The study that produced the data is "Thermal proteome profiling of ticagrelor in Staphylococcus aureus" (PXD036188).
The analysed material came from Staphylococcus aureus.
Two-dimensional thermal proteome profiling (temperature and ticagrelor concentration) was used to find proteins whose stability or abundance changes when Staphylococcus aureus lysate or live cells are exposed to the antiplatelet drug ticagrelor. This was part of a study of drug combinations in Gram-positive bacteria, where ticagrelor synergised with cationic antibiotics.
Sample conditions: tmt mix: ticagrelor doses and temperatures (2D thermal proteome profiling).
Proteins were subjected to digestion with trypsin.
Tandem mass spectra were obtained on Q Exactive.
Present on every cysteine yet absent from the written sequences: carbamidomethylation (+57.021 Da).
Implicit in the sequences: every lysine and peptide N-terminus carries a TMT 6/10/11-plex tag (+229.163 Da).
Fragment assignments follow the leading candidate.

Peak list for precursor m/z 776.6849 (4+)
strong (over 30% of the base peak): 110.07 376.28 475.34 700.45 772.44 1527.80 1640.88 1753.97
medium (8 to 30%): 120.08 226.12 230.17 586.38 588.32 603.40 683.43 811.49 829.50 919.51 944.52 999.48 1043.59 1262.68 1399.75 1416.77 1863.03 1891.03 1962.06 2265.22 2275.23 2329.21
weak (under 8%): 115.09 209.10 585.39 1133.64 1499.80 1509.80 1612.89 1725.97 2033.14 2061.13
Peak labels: 376.28 -> y1 | 475.34 -> y2 | 603.40 -> y3 | 700.45 -> y4 | 829.50 -> y5 | 944.52 -> y6 | 1043.59 -> y7 | 588.32 -> b3 | 772.44 -> b5 | 919.51 -> b6 | 1133.64 -> b8 | 1262.68 -> b9 | 1399.75 -> b10 | 1527.80 -> b11 | 1640.88 -> b12 | 1753.97 -> b13 | 1891.03 -> b14 | 1962.06 -> b15 | 2061.13 -> b16 | 2275.23 -> b18 | 585.39 -> y3-H2O | 586.38 -> y3-NH3 | 683.43 -> y4-NH3 | 811.49 -> y5-H2O | 1509.80 -> b11-H2O | 1499.80 -> a11 | 1612.89 -> a12 | 1725.97 -> a13 | 1863.03 -> a14 | 2033.14 -> a16 | 209.10 -> int(HA) | 226.12 -> int(PQ) | 110.07 -> immonium H | 120.08 -> immonium F | 230.17 -> tag ion
Candidate peptides:
* EQTLAFLTEHQIIHAVVDEPQVK [0.99]
Molecular formula: C135[13C]8H229N33[15N]2O41
Precursor error: -0.5 ppm
Explained intensity: 93%
Neutral mass: 3102.710 Da